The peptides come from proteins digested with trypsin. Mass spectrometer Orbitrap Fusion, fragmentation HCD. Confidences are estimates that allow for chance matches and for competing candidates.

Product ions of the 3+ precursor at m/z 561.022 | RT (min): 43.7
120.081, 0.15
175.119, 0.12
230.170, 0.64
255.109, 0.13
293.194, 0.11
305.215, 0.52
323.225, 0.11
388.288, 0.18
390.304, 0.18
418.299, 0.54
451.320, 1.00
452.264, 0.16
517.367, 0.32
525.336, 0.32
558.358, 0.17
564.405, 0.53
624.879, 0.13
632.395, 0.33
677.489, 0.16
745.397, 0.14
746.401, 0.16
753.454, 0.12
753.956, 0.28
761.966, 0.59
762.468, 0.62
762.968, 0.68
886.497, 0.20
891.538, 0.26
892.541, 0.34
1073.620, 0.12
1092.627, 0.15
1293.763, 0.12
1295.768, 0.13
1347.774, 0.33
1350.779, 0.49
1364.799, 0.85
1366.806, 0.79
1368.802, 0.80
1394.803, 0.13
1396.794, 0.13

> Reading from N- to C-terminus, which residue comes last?
Lysine, i.e. K.

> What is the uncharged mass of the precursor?
It is 1680.044 Da, since (m/z − 1.00728) × 3 gives that value.

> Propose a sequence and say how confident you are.
(tmtpro)-LVDRDTLLK(tmtpro), 99%

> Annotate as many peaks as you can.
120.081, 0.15 n/a
175.119, 0.12 n/a
230.170, 0.64 n/a
255.109, 0.13 n/a
293.194, 0.11 n/a
305.215, 0.52 whole tag
323.225, 0.11 n/a
388.288, 0.18 n/a
390.304, 0.18 a(1)
418.299, 0.54 b(1)
451.320, 1.00 y(1)
452.264, 0.16 b(5)++
517.367, 0.32 b(2)
525.336, 0.32 y(6)++
558.358, 0.17 n/a
564.405, 0.53 y(2)
624.879, 0.13 n/a
632.395, 0.33 b(3)
677.489, 0.16 y(3)
745.397, 0.14 n/a
746.401, 0.16 n/a
753.454, 0.12 n/a
753.956, 0.28 n/a
761.966, 0.59 n/a
762.468, 0.62 n/a
762.968, 0.68 n/a
886.497, 0.20 b(5)-NH3
891.538, 0.26 n/a
892.541, 0.34 n/a
1073.620, 0.12 n/a
1092.627, 0.15 n/a
1293.763, 0.12 n/a
1295.768, 0.13 n/a
1347.774, 0.33 n/a
1350.779, 0.49 n/a
1364.799, 0.85 n/a
1366.806, 0.79 n/a
1368.802, 0.80 n/a
1394.803, 0.13 n/a
1396.794, 0.13 n/a

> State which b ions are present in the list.
b1, b2, b3 and b5.

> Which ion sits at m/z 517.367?
The ion b(2) accounts for m/z 517.367: the first 2 residues (LV), charge 1+.

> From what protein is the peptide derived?
Cysteine--tRNA ligase, cytoplasmic (Cars1, A6HYC6), residues 724 to 732 (shared; other genes: 1).

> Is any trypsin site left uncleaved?
Cleavage was missed after R4, for a total of 1.